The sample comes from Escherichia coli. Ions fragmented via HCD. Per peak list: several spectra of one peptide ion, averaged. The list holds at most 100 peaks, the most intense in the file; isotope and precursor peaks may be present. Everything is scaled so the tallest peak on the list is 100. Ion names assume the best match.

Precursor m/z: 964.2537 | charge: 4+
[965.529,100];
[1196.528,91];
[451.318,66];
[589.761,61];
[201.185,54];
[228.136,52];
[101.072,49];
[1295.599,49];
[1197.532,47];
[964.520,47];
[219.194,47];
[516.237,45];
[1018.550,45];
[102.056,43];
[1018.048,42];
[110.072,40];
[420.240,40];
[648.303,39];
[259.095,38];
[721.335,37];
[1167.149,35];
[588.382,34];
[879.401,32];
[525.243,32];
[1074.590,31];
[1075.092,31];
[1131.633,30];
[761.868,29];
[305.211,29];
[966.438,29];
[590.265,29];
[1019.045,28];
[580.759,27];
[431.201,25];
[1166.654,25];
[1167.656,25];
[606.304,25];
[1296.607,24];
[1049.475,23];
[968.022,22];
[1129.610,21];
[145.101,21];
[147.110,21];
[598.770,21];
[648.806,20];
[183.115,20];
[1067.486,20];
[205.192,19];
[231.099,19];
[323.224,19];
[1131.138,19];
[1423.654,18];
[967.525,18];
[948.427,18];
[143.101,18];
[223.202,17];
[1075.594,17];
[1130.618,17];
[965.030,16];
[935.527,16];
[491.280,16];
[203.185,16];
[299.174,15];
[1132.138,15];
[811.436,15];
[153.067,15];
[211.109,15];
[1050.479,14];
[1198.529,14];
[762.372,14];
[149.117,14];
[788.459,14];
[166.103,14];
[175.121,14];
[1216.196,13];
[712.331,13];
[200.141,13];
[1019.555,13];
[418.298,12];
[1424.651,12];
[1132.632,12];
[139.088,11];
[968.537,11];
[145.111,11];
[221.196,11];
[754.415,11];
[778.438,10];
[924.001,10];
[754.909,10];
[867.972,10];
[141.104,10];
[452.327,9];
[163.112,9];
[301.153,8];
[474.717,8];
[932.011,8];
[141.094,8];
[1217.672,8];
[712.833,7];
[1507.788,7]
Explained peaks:
451.318  y1
588.382  y2
788.459  y4
935.527  y5
1129.610  y7
754.415  y10++
811.436  y11++
867.972  y12++
932.011  y13++
967.525  y14++
1018.048  y15++
1074.590  y16++
1131.138  y17++
1166.654  y18++
1216.196  y19++
420.240  b1
491.280  b2
606.304  b3
721.335  b4
879.401  b6
966.438  b7
1067.486  b8
1196.528  b9
1295.599  b10
1423.654  b11
948.427  b7-H2O
1049.475  b8-H2O
200.141  internal VQ-CO
228.136  internal VQ
231.099  internal TE
299.174  internal QVA
301.153  internal TAQ
101.072  imm Q
102.056  imm E
110.072  imm H
305.211  intact tag
452.327  y1 iso1
754.909  y10++ iso1
968.022  y14++ iso1
968.537  y14++ iso2
1018.550  y15++ iso1
1019.045  y15++ iso2
1019.555  y15++ iso3
1050.479  b8-H2O iso1
1075.092  y16++ iso1
1075.594  y16++ iso2
1130.618  y7 iso1
1131.633  y17++ iso1
1132.138  y17++ iso2
1132.632  y17++ iso3
1167.149  y18++ iso1
1167.656  y18++ iso2
1197.532  b9 iso1
1198.529  b9 iso2
1296.607  b10 iso1
1424.651  b11 iso1
Shortlist:
  [+304.2054]-DAN[+0.9840]DTGSTEVQVALLTAQINHLQGHFAEHK[+304.2054] [99%]
Molecular formula: C153[13C]14H265N47[15N]2O55 | Calculated mass: 3852.9856 Da | Explained intensity: 59% | Backbone bonds with an ion: 24 of 29 | Protein match: Small ribosomal subunit protein uS15 (rpsO, P0ADZ4) | Residues whose order the peaks leave open: T5-G6, H21-Q23, G24-H25, A27-E28